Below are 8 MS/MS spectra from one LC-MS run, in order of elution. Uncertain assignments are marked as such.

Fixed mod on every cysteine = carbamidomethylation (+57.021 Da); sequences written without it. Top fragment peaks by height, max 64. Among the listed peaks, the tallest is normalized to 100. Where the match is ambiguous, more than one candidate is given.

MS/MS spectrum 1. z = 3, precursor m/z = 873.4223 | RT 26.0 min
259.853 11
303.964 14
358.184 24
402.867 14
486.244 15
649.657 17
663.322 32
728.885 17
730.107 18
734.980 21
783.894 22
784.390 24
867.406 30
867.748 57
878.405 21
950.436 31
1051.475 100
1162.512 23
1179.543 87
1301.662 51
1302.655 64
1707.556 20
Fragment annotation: 1051.475 = y10, 1179.543 = y11, 1302.655 = b13 13C, 867.748 = prec-NH3(3+) 13C, 1301.662 = b13, 663.322 = y6, 950.436 = y9, 867.406 = prec-NH3(3+), 784.390 = b15(2+) 13C, 358.184 = b3, 1162.512 = y11-NH3, 783.894 = b15(2+), 486.244 = b4
Best match: NSRQPYAVSGLAGHQTSAESWGTGR as its M+1 isotope
Chance of being right: 90%
Bonds covered: 7 of 24; Precursor neutral mass: 2617.245 Da (M+1 peak); Order not fixed by the main ion series: N1-R3, P5-G13, S17-E19, S20-R25

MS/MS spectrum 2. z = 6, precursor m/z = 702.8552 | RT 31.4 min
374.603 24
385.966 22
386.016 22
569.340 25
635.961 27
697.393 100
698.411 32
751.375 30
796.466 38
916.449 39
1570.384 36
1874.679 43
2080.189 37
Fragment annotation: 697.393 = y6, 916.449 = b17(2+), 796.466 = y7, 751.375 = y13(2+)
Best match: CGVPADAVKNVIIWGNHSSTQYPDVHHAM[Oxidation]VNVHGKEVK as its M+2 isotope
Chance of being right: 50%
Alternative assignments: something unlisted, probability 50%
Precursor neutral mass: 4211.088 Da (M+2 peak)

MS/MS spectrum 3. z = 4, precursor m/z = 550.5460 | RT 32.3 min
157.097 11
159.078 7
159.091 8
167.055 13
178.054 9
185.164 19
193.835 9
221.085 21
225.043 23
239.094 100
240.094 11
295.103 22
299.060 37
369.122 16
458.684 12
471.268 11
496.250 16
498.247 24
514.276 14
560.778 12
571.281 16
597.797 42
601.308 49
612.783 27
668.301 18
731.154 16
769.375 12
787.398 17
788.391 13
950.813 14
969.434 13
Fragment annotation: 601.308 = y5, 787.398 = y7, 496.250 = y9(2+), 514.276 = y4, 560.778 = y10-H2O(2+), 471.268 = b12(3+)
Best match: KLLKEYEGVFGFSVSHTTR as its M+1 isotope
Chance of being right: 60%
Alternative assignments: something unlisted, probability 40%
Precursor neutral mass: 2198.155 Da (M+1 peak)

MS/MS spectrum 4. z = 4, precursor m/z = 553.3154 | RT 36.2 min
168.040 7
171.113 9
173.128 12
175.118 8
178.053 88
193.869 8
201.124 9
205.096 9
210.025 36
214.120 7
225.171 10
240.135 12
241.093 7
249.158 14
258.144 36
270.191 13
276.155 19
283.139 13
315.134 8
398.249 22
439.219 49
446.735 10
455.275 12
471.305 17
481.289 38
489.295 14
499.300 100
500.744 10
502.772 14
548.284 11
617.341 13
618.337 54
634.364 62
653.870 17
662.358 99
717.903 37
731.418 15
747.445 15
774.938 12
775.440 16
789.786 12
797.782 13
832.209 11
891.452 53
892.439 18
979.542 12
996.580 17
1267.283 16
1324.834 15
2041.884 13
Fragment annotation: 499.300 = b4, 662.358 = b5, 634.364 = a5, 439.219 = y3, 481.289 = b4-H2O, 717.903 = y12(2+), 258.144 = y2-H2O, 398.249 = b3, 276.155 = y2, 653.870 = y11(2+), 471.305 = a4, 775.440 = b6, 747.445 = a6, 270.191 = b2
Best match: RIQTYLQSTRPIISLYEK as its M+1 isotope
Chance of being right: 90%
Bonds covered: 8 of 17; From protein: UMP-CMP kinase (cmpk, A0A1S3LWA8); Location: 174-191; Taxon: Salmo salar; Precursor neutral mass: 2209.232 Da (M+1 peak); Order not fixed by the main ion series: R1-I2, S8-L15, E17-K18

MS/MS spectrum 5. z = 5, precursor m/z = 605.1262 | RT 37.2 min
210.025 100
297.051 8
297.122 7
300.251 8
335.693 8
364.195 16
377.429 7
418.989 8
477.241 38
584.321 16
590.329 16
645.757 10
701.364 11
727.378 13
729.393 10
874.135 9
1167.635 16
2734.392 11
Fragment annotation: 477.241 = y5, 1167.635 = y11, 584.321 = y11(2+), 590.329 = y6, 364.195 = y7(2+), 727.378 = y7
Best match: VTQGQEPAHLMSLFKGKPMVIHLGGTSR as its M+2 isotope
Chance of being right: 60%
Alternative assignments: something unlisted, probability 40%
Precursor neutral mass: 3020.595 Da (M+2 peak)

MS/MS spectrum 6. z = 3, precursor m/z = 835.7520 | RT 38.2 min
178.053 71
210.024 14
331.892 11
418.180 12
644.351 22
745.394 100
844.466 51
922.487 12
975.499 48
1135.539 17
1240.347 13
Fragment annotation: 745.394 = y8, 844.466 = y9, 975.499 = y10, 644.351 = y7, 1135.539 = y11
Best match: ITEHIKFDTGNLCMVTGGANLGR as its M+1 isotope
Chance of being right: 60%
Alternative assignments: something unlisted, probability 40%
Precursor neutral mass: 2504.234 Da (M+1 peak)

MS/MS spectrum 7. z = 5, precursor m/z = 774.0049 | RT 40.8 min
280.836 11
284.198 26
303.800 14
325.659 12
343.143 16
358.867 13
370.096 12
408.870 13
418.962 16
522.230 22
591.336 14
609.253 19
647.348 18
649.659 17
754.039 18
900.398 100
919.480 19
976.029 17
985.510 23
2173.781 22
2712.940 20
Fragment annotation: 900.398 = y8, 284.198 = b3, 522.230 = y4, 343.143 = int PNM
Best match: VLAAVYKALSDHHVYLEGTLLKPNMVTPGHSCSQK as its M+2 isotope
Chance of being right: 60%
Alternative assignments: something unlisted, probability 40%
Precursor neutral mass: 3864.988 Da (M+2 peak)

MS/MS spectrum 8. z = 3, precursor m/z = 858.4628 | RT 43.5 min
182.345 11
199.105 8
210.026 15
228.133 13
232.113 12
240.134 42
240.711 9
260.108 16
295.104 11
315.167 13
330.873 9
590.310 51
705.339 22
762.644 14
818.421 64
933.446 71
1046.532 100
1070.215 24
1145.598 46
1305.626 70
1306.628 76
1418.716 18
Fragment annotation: 1046.532 = y9, 1306.628 = y11 13C, 933.446 = y8, 1305.626 = y11, 818.421 = y7, 590.310 = y5, 1145.598 = y10, 240.134 = b3-H2O, 705.339 = y6, 1418.716 = y12, 260.108 = int CV, 228.133 = int VQ, 315.167 = int SVQ, 232.113 = int CV-CO
Best match: ASVQAVKDKNLICVLDIDMQGVR as its M+1 isotope
Chance of being right: 90%
Bonds covered: 8 of 22; Precursor neutral mass: 2572.367 Da (M+1 peak); Order not fixed by the main ion series: A1-L11, M19-R23

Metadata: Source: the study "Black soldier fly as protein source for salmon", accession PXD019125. Derived from Salmo salar. Proteins were digested with trypsin. For these measurements the instrument was Q Exactive and fragmentation was done by HCD.